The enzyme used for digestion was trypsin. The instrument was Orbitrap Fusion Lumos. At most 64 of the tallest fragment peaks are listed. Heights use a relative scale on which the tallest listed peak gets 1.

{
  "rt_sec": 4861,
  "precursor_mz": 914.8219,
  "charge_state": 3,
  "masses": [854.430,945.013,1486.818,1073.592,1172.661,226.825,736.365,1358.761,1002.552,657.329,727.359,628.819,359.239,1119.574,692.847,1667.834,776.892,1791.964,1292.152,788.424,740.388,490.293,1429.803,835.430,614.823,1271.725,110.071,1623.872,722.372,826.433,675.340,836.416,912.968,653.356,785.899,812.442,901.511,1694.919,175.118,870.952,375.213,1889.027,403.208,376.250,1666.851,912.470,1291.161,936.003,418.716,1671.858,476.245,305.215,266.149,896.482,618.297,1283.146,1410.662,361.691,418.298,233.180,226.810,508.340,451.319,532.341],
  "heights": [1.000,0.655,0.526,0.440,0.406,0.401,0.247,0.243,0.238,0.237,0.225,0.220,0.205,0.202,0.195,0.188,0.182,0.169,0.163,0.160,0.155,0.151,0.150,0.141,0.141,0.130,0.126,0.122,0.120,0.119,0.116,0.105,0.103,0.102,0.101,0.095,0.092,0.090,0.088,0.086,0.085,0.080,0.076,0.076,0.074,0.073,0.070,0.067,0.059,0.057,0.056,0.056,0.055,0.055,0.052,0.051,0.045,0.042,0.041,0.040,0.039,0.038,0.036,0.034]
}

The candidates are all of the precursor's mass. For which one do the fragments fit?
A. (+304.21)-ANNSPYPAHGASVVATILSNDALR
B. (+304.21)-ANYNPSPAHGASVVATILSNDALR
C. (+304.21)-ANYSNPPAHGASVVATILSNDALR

(+304.21)-ANYSNPPAHGASVVATILSNDALR (C). b and y ion matches: 27 for A, 28 for B and 32 for C.

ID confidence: 99%
Fragment ions: 175.118 y1, 359.239 y3, 675.340 y6, 788.424 y7, 901.511 y8, 1002.552 y9, 1073.592 y10, 1172.661 y11, 1271.725 y12, 1358.761 y13, 1429.803 y14, 1486.818 y15, 1623.872 y16, 812.442 y16²⁺, 1694.919 y17, 1791.964 y18, 896.482 y18²⁺, 1889.027 y19, 945.013 y19²⁺, 376.250 b1, 490.293 b2, 653.356 b3, 740.388 b4, 854.430 b5, 1119.574 b8, 628.819 b9²⁺, 657.329 b10²⁺, 692.847 b11²⁺, 736.365 b12²⁺, 785.899 b13²⁺, 835.430 b14²⁺, 870.952 b15²⁺, 936.003 y19-H2O²⁺, 722.372 b4-H2O, 836.416 b5-H2O, 727.359 b12-H2O²⁺, 776.892 b13-H2O²⁺, 826.433 b14-H2O²⁺, 912.470 b16-H2O²⁺, 912.968 b16-NH3²⁺, 266.149 internal-PPA, 403.208 internal-PPAH, 110.071 imm H, 305.215 cleaved tag